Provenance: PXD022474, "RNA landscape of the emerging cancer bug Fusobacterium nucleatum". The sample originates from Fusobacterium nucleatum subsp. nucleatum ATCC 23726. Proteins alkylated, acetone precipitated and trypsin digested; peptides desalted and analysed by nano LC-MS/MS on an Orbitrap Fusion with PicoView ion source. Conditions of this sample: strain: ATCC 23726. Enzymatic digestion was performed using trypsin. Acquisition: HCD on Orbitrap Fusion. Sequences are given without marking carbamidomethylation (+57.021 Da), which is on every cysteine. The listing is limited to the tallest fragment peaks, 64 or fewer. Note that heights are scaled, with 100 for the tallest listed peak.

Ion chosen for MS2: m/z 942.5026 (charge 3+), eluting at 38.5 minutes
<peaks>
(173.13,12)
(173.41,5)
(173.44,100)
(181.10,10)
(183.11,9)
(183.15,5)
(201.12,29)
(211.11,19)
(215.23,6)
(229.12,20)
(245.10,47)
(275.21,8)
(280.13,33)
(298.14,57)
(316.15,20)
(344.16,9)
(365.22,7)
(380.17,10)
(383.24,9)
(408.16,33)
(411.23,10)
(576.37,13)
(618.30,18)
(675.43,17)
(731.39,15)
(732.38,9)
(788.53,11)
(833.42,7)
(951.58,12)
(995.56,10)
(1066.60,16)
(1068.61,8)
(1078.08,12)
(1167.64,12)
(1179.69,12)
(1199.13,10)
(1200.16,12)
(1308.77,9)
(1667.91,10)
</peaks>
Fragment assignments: a2 = 201.12; b2-18 = 211.11; b2 = 229.12; PM[+15.9949] internal = 245.10; y2 = 275.21; b3-18 = 298.14; b3 = 316.15; PM[+15.9949]Y internal = 408.16; b4-18 = 411.23; y5 = 576.37; PM[+15.9949]YPI internal = 618.30; y6 = 675.43; y7 = 788.53; y8 = 951.58; y17(2+) = 995.56; y9 = 1066.60; y10 = 1179.69; y20(2+) = 1199.13; y11 = 1308.77
Possible peptides: {"EVSIPM[+15.9949]YPILTQEELDYIVSTIKK": "secure, 99%"}
Formula: C129H209N27O41S
Theoretical neutral mass: 2824.4820 Da
Intensity explained: 55%
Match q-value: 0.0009
Protein match: UDP-4-keto-6-deoxy-N-acetylglucosamine 4-aminotransferase (pseC, D5RFF7)
Species: Fusobacterium nucleatum
Observed mass: 2824.486 Da